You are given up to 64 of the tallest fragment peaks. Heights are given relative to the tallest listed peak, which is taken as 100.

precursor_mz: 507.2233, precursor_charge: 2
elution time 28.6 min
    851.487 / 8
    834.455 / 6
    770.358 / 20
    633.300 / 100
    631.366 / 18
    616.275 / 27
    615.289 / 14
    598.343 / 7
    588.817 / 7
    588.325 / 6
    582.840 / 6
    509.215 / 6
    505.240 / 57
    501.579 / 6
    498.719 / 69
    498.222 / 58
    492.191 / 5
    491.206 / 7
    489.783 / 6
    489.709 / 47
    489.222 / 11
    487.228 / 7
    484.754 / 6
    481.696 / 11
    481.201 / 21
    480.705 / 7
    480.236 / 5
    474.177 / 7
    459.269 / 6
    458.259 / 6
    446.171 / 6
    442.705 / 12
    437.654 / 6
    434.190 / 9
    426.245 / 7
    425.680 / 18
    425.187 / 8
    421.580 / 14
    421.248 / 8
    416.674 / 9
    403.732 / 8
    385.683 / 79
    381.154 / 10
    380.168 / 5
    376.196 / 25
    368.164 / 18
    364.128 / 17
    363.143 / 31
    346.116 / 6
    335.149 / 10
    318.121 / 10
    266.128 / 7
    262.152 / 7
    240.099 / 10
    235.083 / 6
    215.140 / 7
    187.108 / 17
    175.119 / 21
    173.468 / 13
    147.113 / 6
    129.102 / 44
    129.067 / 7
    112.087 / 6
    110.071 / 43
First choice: ENHQENSR (prob. 99%)
Modifications: none
Elemental formula: C38H60N16O17
Calculated monoisotopic mass: 1012.4322 Da
Mass error: -0.2 ppm
Share of listed intensity explained: 60%
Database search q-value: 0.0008
Protein: Cell growth-regulating nucleolar protein (LYAR, Q9NX58)
Precursor neutral mass: 1012.432 Da
Cleavage: one end was not made by the enzyme
Order taken from the database: none
Assignments: 110.071: Imm-H | 112.087: Imm-R-NH3 | 175.119: y1 | 262.152: y2 | 266.128: internal HQ | 363.143: b3-H2O | 364.128: b3-NH3 | 376.196: y3 | 380.168: internal NHQ | 381.154: b3 | 385.683: y6++ | 434.190: y7-NH3++ | 442.705: y7++ | 487.228: y4-H2O | 491.206: b4-H2O | 492.191: b4-NH3 | 498.222: parent-H2O++ | 498.719: parent-H2O++ isotope | 505.240: y4 | 509.215: b4 | 615.289: y5-H2O | 616.275: y5-NH3 | 633.300: y5 | 770.358: y6

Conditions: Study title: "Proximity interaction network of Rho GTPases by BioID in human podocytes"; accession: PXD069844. Species sampled: Homo sapiens. The sample: material: immortalized podocytes, streptavidin pulldown; treatment: BioID bait Cdc42; genotype: wild type. Peptides were generated by digestion with trypsin. Instrument: Orbitrap Fusion.